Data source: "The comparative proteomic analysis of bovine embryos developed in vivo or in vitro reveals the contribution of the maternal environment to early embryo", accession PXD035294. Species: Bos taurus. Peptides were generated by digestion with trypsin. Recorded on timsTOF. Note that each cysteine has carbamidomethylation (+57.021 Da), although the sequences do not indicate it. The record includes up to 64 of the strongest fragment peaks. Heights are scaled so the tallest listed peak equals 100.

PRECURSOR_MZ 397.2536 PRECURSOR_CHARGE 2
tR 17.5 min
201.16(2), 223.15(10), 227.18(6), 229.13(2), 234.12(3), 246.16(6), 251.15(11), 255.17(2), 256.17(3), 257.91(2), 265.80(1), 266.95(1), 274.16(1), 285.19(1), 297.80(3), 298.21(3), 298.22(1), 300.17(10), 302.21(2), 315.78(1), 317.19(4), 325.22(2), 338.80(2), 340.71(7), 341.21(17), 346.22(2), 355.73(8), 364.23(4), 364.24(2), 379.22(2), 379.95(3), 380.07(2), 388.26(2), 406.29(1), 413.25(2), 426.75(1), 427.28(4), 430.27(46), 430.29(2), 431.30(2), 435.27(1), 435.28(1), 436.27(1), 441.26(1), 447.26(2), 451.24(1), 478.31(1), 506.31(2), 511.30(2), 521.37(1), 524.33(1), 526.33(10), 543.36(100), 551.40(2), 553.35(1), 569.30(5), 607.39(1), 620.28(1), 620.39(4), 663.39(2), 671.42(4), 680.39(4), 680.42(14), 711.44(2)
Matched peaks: a2 at 223.15, y2-NH3 at 229.13, y2 at 246.16, b2 at 251.15, int LAA at 256.17, int LLA at 298.21, y3-NH3 at 300.17, y3 at 317.19, y6++ at 340.71, b3-H2O at 346.22, b3 at 364.23, prec-H2O++ at 388.26, y4-NH3 at 413.25, y4 at 430.27, y5-NH3 at 526.33, y5 at 543.36, y6-NH3 at 663.39, y6 at 680.42
Potential peptides: {"IHLLAAR": 0.99}
Theoretical neutral mass: 792.4970 Da | Protein match: Extended synaptotagmin-1 (ESYT1, A0AAF6DMB5) | Location: 337-343 | Taxon: Bos taurus | Precursor neutral mass: 792.493 Da | Order taken from the database: A6-R7